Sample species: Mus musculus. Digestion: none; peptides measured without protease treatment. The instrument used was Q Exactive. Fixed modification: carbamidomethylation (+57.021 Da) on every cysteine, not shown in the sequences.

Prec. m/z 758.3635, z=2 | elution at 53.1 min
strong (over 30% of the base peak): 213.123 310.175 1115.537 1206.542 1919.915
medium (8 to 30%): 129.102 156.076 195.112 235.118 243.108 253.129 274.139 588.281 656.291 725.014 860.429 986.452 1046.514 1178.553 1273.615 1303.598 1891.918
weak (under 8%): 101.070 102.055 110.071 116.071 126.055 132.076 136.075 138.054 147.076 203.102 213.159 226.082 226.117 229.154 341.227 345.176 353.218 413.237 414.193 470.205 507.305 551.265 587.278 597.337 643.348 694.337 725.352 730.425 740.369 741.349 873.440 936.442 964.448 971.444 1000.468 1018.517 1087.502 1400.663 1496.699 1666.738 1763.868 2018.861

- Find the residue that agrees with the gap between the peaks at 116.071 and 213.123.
  That is a gap of 97.052, so it matches proline (P) (residue mass 97.053).

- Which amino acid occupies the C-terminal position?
  The residue is proline (P).

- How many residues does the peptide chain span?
  Residue count: 13.

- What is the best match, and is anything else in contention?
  {"NQPCRPPPVCPPP": "99%"}

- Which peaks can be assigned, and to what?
  116.071 y1, 213.123 y2, 310.175 y3, 470.205 y4, 860.429 y8, 1273.615 y11, 243.108 b2, 656.291 b5, 1046.514 b9, 1206.542 b10, 1303.598 b11, 1400.663 b12, 195.112 y2-H2O, 226.082 b2-NH3, 1018.517 a9, 1178.553 a10, 226.117 int(QP), 414.193 int(PCR), 551.265 int(PPPVC), 101.070 immonium Q

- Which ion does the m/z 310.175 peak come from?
  Peak m/z 310.175 -> y3: the last 3 residues (PPP), charge 1+.

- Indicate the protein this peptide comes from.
  Small proline-rich protein 2A1 (Sprr2a1, Q9CQK8), residues 9 to 21.